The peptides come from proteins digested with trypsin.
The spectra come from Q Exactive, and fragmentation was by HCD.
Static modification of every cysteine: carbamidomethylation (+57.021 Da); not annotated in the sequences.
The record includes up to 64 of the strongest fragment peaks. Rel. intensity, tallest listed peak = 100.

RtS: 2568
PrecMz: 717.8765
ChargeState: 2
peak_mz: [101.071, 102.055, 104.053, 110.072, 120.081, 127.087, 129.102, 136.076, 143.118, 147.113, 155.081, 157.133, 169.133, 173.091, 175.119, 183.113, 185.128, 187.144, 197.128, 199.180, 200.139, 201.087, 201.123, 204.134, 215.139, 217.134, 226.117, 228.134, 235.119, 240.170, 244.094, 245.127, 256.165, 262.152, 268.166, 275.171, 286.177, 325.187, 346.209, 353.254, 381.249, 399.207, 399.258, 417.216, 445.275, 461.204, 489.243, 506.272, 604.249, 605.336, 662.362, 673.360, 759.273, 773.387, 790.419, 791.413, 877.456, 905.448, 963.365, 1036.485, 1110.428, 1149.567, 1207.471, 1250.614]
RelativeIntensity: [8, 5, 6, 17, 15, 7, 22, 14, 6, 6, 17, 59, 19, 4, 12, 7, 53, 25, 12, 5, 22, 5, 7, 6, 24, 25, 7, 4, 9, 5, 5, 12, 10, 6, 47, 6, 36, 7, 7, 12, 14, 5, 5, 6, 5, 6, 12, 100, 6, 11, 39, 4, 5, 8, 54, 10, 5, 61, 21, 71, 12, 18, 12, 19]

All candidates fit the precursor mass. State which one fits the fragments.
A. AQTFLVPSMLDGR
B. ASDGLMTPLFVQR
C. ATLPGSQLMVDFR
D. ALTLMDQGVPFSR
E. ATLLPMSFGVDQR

Candidate D. The b and y ions that match come to 1 for A, 1 for B, 4 for C, 14 for D and 6 for E.

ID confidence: 99%
Assigned peaks: 101.071 = imm. Q, 104.053 = imm. M, 120.081 = imm. F, 157.133 = a2, 169.133 = int(VP-CO), 175.119 = y1, 185.128 = b2, 187.144 = int(LT-CO), 197.128 = int(VP), 215.139 = int(LT), 244.094 = int(DQ), 245.127 = y2-NH3, 262.152 = y2, 268.166 = b3-H2O, 286.177 = b3, 381.249 = b4-H2O, 399.258 = b4, 461.204 = int(TLMD), 489.243 = y4-NH3, 506.272 = y4, 605.336 = y5, 662.362 = y6, 773.387 = b7, 790.419 = y7, 905.448 = y8, 1036.485 = y9, 1149.567 = y10, 1250.614 = y11